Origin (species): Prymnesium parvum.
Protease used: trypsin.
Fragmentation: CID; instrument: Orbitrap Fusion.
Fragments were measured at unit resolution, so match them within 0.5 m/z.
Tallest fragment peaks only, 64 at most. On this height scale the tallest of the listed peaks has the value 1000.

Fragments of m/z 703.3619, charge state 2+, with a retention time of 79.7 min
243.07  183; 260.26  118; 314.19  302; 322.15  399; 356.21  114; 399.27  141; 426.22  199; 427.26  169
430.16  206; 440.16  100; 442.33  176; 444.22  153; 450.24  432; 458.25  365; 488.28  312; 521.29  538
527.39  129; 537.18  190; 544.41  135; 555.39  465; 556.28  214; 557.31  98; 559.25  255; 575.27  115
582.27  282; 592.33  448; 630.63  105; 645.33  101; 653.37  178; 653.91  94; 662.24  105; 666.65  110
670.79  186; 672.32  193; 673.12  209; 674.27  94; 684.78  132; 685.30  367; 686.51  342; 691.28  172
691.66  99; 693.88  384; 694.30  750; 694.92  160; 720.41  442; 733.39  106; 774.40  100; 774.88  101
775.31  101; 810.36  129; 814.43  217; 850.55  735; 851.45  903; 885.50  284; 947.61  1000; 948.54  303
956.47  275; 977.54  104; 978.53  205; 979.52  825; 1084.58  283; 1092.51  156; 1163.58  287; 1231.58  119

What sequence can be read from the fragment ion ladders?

Precursor (2+) at m/z 703.3619: neutral mass 1404.709 Da.

Reading from the C-terminal end, the y series starts at water plus a proton (19.018):
y2 322.15: +303.13 = perhaps F + R, or M(+15.99) + R (order unknown)
y3 450.24: +128.09 = K/Q
y4 521.29: +71.05 = A
y5 592.33: +71.04 = A
y6 720.41: +128.08 = K/Q
y7 851.45: +131.04 = M
y8 979.52: +128.07 = K/Q
y9 1092.51: +112.99 = L/I
y10 1163.58: +71.07 = A
Subtract the last y ion from the whole peptide (MH+): 242.14 = perhaps E + L/I, or K/Q + N (order unknown)

Series: b; read from: N-terminus; start: a proton (1.007):
b2 243.07: +242.06 = perhaps E + L/I, or K/Q + N (order unknown)
b3 314.19: +71.12 = A
b4 427.26: +113.07 = L/I
b5 555.39: +128.13 = K/Q
b7 814.43: +259.04 = perhaps C(+57.02) + V, or K/Q + M (order unknown)
b8 885.50: +71.07 = A
b9 956.47: +70.97 = A
b10 1084.58: +128.11 = K/Q
b11 1231.58: +147.00 = F
Going from the last b ion to the whole peptide (MH+ minus water): 156.13 = R

That gives [242.06]AL(K/Q)M(K/Q)AA(K/Q)FR; these steps do not settle the rest. L = Leu or Ile.

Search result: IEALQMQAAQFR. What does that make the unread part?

242.06: IE, 242.127 by calculation
Peptide mass: 1404.718 Da (calculated).

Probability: 99%
Explained peaks:
* 243.07 = b2+
* 314.19 = b3+
* 322.15 = y2+
* 399.27 = a4+
* 426.22 = y7++
* 427.26 = b4+
* 450.24 = y3+
* 521.29 = y4+
* 527.39 = a5+
* 555.39 = b5+
* 556.28 = b5+ M+1
* 575.27 = y5-NH3+
* 582.27 = y10++
* 592.33 = y5+
* 694.30 = prec-H2O++
* 720.41 = y6+
* 814.43 = b7+
* 851.45 = y7+
* 885.50 = b8+
* 956.47 = b9+
* 979.52 = y8+
* 1084.58 = b10+
* 1092.51 = y9+
* 1163.58 = y10+
* 1231.58 = b11+